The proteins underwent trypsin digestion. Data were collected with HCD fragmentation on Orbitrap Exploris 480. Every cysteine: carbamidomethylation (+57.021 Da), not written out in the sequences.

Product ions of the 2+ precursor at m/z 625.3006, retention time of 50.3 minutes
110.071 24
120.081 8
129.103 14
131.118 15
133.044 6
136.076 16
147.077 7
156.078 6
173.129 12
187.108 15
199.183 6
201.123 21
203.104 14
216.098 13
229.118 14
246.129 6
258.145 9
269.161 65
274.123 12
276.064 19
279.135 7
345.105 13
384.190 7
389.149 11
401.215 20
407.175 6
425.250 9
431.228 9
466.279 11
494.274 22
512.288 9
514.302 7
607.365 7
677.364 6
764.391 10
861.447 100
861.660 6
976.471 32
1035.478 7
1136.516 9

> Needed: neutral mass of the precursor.
1248.587 Da; that is (m/z − 1.00728) times 2.

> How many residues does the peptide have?
Residues: 10.

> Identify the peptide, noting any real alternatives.
ICDPSYIPER (0.99)

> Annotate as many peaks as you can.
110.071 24 ?
120.081 8 ?
129.103 14 ?
131.118 15 ?
133.044 6 imm C(cam)
136.076 16 imm Y
147.077 7 ?
156.078 6 ?
173.129 12 ?
187.108 15 ?
199.183 6 ?
201.123 21 ?
203.104 14 ?
216.098 13 ?
229.118 14 ?
246.129 6 a2
258.145 9 ?
269.161 65 ?
274.123 12 b2
276.064 19 int(CD)
279.135 7 ?
345.105 13 ?
384.190 7 y3-NH3
389.149 11 b3
401.215 20 y3
407.175 6 ?
425.250 9 ?
431.228 9 y7²⁺
466.279 11 ?
494.274 22 ?
512.288 9 ?
514.302 7 y4
607.365 7 ?
677.364 6 y5
764.391 10 y6
861.447 100 y7
861.660 6 ?
976.471 32 y8
1035.478 7 ?
1136.516 9 y9

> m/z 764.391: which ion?
m/z 764.391 is due to y6, that is, the last 6 residues (SYIPER), charge 1+.

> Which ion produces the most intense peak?
The peak at m/z 861.447 is y7: the last 7 residues (PSYIPER), charge 1+.

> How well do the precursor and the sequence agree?
The calculated value is m/z 625.2977, and the resulting error is +4.6 ppm.

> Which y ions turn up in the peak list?
y3, y4, y5, y6, y7, y8 and y9.